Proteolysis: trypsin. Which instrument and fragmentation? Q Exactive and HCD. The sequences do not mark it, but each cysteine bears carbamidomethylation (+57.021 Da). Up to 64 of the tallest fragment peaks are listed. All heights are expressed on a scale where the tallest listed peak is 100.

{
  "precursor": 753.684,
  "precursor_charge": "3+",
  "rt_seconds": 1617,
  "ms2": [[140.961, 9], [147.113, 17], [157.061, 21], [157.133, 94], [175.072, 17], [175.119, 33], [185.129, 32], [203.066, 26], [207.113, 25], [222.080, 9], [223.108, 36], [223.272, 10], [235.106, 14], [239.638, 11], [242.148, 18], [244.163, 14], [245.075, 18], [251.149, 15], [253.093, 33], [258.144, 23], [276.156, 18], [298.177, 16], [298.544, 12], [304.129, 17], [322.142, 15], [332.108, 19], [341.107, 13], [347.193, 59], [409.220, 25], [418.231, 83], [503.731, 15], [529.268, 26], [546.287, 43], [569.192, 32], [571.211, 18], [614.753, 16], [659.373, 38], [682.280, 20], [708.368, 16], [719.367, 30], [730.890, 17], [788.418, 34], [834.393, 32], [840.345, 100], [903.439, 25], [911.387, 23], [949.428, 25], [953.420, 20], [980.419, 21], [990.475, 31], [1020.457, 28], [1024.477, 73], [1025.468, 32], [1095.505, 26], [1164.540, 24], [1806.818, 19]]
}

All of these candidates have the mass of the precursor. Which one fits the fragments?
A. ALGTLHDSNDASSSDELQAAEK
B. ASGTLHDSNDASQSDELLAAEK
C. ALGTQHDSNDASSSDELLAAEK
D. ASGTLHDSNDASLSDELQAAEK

It's A: ALGTLHDSNDASSSDELQAAEK. A count of matched b and y ions gives 15 for A, 4 for B, 6 for C and 9 for D.

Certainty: 0.99
Fragment ions:
157.133 a2
418.231 y4
1024.477 b10
347.193 y3
546.287 y5
659.373 y6
788.418 y7
253.093 internal-HD
185.129 b2
990.475 y9
1095.505 b11
203.066 internal-DS
529.268 y5-NH3
409.220 internal-GTLH
903.439 y8
1164.540 y11
258.144 y2-H2O
157.061 internal-SS-H2O
332.108 internal-SDE
276.156 y2
242.148 b3
175.072 internal-SS
147.113 y1
708.368 b7
503.731 b10-H2O(2+)
251.149 internal-LH